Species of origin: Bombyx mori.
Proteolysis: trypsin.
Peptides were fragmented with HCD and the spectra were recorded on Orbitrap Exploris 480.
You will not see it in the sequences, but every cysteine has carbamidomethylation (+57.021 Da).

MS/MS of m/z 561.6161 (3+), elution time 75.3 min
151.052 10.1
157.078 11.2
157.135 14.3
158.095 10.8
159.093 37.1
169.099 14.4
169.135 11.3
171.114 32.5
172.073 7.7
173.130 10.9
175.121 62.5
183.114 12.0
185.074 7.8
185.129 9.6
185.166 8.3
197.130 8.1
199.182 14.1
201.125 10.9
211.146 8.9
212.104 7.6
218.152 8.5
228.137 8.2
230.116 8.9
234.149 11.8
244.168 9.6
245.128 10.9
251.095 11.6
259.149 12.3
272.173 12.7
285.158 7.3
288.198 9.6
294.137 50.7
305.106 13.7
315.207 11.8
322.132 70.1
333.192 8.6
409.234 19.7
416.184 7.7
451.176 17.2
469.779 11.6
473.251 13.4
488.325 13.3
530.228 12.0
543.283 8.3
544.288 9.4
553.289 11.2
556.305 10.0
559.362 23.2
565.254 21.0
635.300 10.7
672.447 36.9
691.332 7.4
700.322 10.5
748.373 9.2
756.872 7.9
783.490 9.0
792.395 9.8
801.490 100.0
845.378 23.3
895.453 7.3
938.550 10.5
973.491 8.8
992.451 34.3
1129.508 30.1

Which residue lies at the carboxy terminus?
It is arginine (R).

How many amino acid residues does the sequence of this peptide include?
The peptide is 14 residues long.

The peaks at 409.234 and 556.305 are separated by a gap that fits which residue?
Gap 147.071: phenylalanine (F), residue mass 147.068.

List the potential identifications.
1) VALNGVHFCEFPHR | 0.99

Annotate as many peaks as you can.
ion	m/z
y1	175.12
y3	409.23
y4	556.31
y6	845.38
y7	992.45
y8	1129.51
y8 2+	565.25
y11 2+	700.32
y12 2+	756.87
y13 2+	792.40
b2	171.11
y1-NH3	158.10
y11-H2O 2+	691.33
internal LNG	285.16

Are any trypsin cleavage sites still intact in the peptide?
Zero.

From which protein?
Galectin (A0A8R2M687), residues 110 to 123.

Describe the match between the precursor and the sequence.
The mass error is +7.0 ppm, as the calculated m/z is 561.6122.